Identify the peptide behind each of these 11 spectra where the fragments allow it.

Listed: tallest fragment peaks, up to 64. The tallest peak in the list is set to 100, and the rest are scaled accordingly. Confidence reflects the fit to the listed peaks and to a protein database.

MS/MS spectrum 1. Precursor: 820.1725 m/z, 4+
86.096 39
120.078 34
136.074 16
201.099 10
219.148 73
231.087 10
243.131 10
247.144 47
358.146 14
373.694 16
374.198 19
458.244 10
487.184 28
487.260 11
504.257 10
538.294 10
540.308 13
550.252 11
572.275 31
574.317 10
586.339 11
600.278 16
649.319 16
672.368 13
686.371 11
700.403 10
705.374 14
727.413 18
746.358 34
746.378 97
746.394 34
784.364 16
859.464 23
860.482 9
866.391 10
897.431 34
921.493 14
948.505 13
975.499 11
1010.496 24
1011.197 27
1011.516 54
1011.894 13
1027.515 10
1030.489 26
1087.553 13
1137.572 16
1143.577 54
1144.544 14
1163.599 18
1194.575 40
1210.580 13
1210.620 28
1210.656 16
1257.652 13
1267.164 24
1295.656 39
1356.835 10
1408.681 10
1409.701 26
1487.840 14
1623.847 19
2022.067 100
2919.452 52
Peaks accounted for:
649.319 → y5
746.378 → y6
373.694 → y6^2
859.464 → y7
1137.572 → y9
1194.575 → y10
1408.681 → y12
1011.516 → y17^2
1011.197 → y27^3
247.144 → b2
1030.489 → b10
1143.577 → b11
572.275 → b11^2
1257.652 → b23-H2O^2
219.148 → a2
358.146 → PME internal
487.184 → PMEE internal
86.096 → imm. L/I
120.078 → imm. F
136.074 → imm. Y
Hits:
#1 FVLSNGHGSMLIYSLLHLTGYDLPMEELK - 0.90
Modified residues: none; Elemental formula: C150H233N35O43S2; Calculated monoisotopic mass: 3276.6563 Da; Precursor error: +1.4 ppm; Share of listed intensity explained: 45%; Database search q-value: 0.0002; Protein: Transketolase 1 (tktA, P27302)

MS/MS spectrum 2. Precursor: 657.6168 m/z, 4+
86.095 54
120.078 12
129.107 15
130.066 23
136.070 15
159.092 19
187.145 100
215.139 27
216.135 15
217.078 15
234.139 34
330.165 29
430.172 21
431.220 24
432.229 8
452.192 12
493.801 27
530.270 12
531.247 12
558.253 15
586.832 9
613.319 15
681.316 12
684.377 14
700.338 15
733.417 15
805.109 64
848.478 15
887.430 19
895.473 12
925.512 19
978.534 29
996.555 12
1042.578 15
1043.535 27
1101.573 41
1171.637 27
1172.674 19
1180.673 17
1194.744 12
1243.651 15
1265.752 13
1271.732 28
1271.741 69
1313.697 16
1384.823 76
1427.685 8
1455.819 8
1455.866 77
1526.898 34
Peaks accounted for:
493.801 → y9^2
1172.674 → y11
586.832 → y11^2
1271.732 → y12
1384.823 → y13
1455.866 → y14
1526.898 → y15
978.534 → y19^2
1042.578 → y20^2
805.109 → y23^3
215.139 → b2
330.165 → b3
431.220 → b4
1101.573 → b10
1243.651 → b12
216.135 → y2-H2O
848.478 → y16-NH3^2
613.319 → b12-H2O^2
187.145 → a2
430.172 → GEGW internal
86.095 → imm. L/I
159.092 → imm. W
Hits:
#1 TLDTIKGEGWAAIVADLRGEALLSK - 0.90
Modified residues: none; Elemental formula: C117H195N31O37; Calculated monoisotopic mass: 2626.4330 Da; Precursor error: +1.9 ppm; Share of listed intensity explained: 61%; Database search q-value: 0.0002; Protein: Ancillary SecYEG translocon subunit (yfgM, P76576)

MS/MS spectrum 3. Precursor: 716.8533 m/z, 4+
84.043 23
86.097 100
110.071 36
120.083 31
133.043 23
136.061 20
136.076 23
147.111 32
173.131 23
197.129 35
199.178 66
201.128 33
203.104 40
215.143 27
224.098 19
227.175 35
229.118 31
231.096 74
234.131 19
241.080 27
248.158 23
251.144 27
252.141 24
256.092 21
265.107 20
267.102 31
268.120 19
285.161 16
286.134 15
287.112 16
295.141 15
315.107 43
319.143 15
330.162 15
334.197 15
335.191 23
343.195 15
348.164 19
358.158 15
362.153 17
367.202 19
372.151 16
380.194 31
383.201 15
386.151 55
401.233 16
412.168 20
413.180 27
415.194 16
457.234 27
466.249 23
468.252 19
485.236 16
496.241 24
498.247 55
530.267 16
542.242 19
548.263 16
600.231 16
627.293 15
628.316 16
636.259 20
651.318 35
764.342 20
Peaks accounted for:
147.111 → y1
248.158 → y2
335.191 → y3
498.247 → y4
627.293 → y5
764.342 → y6
227.175 → b2
199.178 → a2
286.134 → IDG internal
315.107 → PGC(+57.02) internal
330.162 → VTE internal
358.158 → EVE internal
401.233 → LLSS internal
84.043 → imm. E-H2O
86.097 → imm. L/I
110.071 → imm. H
133.043 → imm. C(cam)
136.076 → imm. Y
Hits:
#1 ILLSSM(+15.99)PGC(+57.02)AVTEVEIDGVLHEYSTK - 0.90
Modified residues: oxidation on M6 and carbamidomethylation on C9; Elemental formula: C124H202N30O43S2; Calculated monoisotopic mass: 2863.3983 Da; Precursor error: -5.0 ppm; Share of listed intensity explained: 35%; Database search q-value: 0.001; Protein: DNA-directed RNA polymerase subunit alpha (rpoA, P0A7Z6)

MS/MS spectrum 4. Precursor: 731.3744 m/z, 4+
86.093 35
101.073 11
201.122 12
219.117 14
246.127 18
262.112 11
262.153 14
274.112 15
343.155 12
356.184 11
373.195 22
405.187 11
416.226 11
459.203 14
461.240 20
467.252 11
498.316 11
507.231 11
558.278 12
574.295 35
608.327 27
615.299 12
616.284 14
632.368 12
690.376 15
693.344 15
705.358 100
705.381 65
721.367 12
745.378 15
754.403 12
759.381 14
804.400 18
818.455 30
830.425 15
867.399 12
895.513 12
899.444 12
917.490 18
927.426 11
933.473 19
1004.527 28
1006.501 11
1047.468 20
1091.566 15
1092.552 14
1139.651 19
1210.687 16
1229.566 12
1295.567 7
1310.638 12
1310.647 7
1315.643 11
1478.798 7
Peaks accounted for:
262.153 → y2
461.240 → y4
608.327 → y5
705.358 → y6
818.455 → y7
933.473 → y8
467.252 → y8^2
1004.527 → y9
1091.566 → y10
574.295 → b5
804.400 → b7
917.490 → b8
1229.566 → b11-H2O
219.117 → FA internal
373.195 → VLC(+57.02) internal
86.093 → imm. L/I
101.073 → imm. Q
Hits:
#1 FNQLATEIDNTVVLC(+57.02)ISADLPFAQSR - 0.90
Modified residues: carbamidomethylation on C15; Elemental formula: C128H204N34O42S; Calculated monoisotopic mass: 2921.4593 Da; Precursor error: +3.1 ppm; Share of listed intensity explained: 45%; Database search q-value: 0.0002; Protein: Thiol peroxidase (tpx, P0A864)

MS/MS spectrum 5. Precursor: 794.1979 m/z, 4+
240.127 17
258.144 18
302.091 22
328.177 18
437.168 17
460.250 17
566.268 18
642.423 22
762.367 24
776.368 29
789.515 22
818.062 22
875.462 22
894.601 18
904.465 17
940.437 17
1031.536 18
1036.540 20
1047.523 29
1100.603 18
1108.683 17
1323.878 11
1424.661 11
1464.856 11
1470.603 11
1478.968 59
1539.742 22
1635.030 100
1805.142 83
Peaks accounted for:
1478.968 → y15
789.515 → y16^2
1635.030 → y17
1805.142 → y19
1108.683 → y22^2
1539.742 → b13
894.601 → y8-NH3
258.144 → EK internal
Hits:
#1 ADDYVHEKPWQGIGVGAAVGLVLGLLLARR - 0.60
#2 anything else - 0.40

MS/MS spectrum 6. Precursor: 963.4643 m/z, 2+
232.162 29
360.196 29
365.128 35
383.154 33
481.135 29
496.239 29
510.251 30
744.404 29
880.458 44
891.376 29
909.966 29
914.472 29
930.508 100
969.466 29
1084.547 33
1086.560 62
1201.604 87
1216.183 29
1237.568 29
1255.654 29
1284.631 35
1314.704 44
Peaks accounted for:
360.196 → y3
744.404 → y7
1086.560 → y11
1201.604 → y12
481.135 → b4-H2O
914.472 → p-H3PO4^2
Hits:
#1 DTTT(+79.97)IIDGVGEEAAIQGR - 0.25
#2 DT(+79.97)TTIIDGVGEEAAIQGR - 0.20
#3 DTT(+79.97)TIIDGVGEEAAIQGR - 0.10
#4 anything else - 0.45
The peaks do not settle the modification site.

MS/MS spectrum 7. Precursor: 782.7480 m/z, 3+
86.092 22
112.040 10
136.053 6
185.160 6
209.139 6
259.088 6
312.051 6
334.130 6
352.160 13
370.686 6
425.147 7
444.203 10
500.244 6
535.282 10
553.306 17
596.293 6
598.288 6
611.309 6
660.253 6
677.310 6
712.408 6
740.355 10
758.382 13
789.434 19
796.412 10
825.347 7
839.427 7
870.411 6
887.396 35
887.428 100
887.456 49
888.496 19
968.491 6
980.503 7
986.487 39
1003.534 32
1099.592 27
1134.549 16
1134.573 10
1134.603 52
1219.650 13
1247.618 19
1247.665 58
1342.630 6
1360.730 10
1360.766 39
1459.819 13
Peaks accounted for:
887.396 → y7
444.203 → y7^2
986.487 → y8
1099.592 → y9
112.040 → b1
553.306 → b5
789.434 → b7
888.496 → b8
1003.534 → b9
1134.573 → b10
1247.665 → b11
1360.730 → b12
1459.819 → b13
259.088 → y2-H2O
660.253 → y5-NH3
968.491 → y8-H2O
839.427 → y14-NH3^2
535.282 → b5-H2O
Hits:
#1 (-17.03)-QLINTVHVDMLIVPLRDEEE - 0.90
Modified residues: cyclisation to pyroglutamate on the N-terminus; Elemental formula: C103H168N26O34S; Calculated monoisotopic mass: 2345.1937 Da; Precursor error: +12.1 ppm; Share of listed intensity explained: 42%; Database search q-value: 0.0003; Protein: Universal stress protein A (uspA, P0AED2)

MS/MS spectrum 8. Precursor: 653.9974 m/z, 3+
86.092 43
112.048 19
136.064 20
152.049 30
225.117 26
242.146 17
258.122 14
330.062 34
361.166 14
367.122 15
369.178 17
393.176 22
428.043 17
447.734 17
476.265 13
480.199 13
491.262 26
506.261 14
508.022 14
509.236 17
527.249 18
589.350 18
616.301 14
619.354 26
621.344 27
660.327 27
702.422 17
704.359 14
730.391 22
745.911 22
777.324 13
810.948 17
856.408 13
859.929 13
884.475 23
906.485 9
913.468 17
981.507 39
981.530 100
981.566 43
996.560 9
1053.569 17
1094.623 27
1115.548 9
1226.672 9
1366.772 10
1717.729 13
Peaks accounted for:
393.176 → y3
506.261 → y4
619.354 → y5
884.475 → y7
981.530 → y8
491.262 → y8^2
1094.623 → y9
859.929 → y15^2
616.301 → y16^3
242.146 → b2
730.391 → y6-NH3
777.324 → b7-H2O
621.344 → p-H3PO4^3
476.265 → IPHQ internal
589.350 → PHQLI internal
Hits:
#1 IQS(+79.97)GELSAIPHQLIMDK - 0.70
#2 IQSGELS(+79.97)AIPHQLIMDK - 0.15
The peaks do not settle the modification site.
Protein: D-tagatose-1,6-bisphosphate aldolase subunit GatZ (gatZ, Q8X7H4)

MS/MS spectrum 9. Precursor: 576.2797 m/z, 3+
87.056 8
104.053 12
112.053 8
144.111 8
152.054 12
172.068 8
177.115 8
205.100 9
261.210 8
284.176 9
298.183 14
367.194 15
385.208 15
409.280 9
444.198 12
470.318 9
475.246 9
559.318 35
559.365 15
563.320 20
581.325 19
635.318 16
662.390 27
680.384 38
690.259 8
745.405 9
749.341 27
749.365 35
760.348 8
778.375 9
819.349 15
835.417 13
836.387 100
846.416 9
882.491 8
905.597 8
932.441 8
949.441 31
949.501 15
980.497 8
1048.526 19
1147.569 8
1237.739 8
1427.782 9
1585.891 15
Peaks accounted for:
635.318 → y5
749.341 → y6
836.387 → y7
1048.526 → y9
778.375 → b7
819.349 → y7-NH3
932.441 → y8-NH3
385.208 → b4-H3PO4
581.325 → b6-H3PO4
680.384 → b7-H3PO4
409.280 → PVVI internal
87.056 → imm. N
104.053 → imm. M
Hits:
#1 STLT(+79.97)PVVISNMDEIK - 0.50
#2 S(+79.97)TLTPVVISNMDEIK - 0.30
#3 ST(+79.97)LTPVVISNMDEIK - 0.10
The peaks do not settle the modification site.
Protein: PTS system glucose-specific EIIA component (crr, P69783)

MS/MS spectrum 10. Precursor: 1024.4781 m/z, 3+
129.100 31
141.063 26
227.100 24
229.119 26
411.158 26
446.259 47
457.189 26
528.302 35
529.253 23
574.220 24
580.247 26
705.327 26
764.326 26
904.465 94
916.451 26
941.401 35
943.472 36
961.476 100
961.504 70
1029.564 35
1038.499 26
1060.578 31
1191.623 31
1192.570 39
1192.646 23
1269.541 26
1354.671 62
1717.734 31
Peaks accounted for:
446.259 → y4
904.465 → y8
961.476 → y9
1354.671 → y12
1717.734 → b15
943.472 → y9-H2O
Hits:
#1 GIMEGEYDHLPEQAFYMVGSIEEAVEK - 0.60
#2 anything else - 0.40

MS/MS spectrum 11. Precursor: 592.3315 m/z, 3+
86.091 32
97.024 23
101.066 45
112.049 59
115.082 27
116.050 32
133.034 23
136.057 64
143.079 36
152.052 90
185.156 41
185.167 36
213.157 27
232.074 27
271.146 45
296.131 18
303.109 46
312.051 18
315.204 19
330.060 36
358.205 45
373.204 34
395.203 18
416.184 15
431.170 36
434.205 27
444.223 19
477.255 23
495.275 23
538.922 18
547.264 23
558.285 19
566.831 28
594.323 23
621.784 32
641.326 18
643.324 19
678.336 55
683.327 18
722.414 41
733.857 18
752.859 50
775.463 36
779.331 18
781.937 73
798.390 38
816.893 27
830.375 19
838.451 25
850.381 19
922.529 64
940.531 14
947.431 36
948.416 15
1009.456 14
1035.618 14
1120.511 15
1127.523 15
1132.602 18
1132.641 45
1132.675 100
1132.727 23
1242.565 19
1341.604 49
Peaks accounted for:
358.205 → y3
495.275 → y4
1132.641 → y10
566.831 → y10^2
838.451 → y15^2
213.157 → b2
444.223 → b4
643.324 → b6
477.255 → y4-H2O
185.167 → a2
Hits:
#1 VLC(+57.02)AAQPLSIQVHPNK - 0.90
Modified residues: carbamidomethylation on C3; Elemental formula: C78H131N23O22S; Calculated monoisotopic mass: 1773.9560 Da; Precursor error: +9.4 ppm; Share of listed intensity explained: 14%; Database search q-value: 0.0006; Protein: Mannose-6-phosphate isomerase (manA, P00946)

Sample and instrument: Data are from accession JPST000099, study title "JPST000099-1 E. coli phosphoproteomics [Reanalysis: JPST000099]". The sample derives from Escherichia coli. Enzymatic digestion was performed using trypsin. The instrument in this experiment was TripleTOF 5600.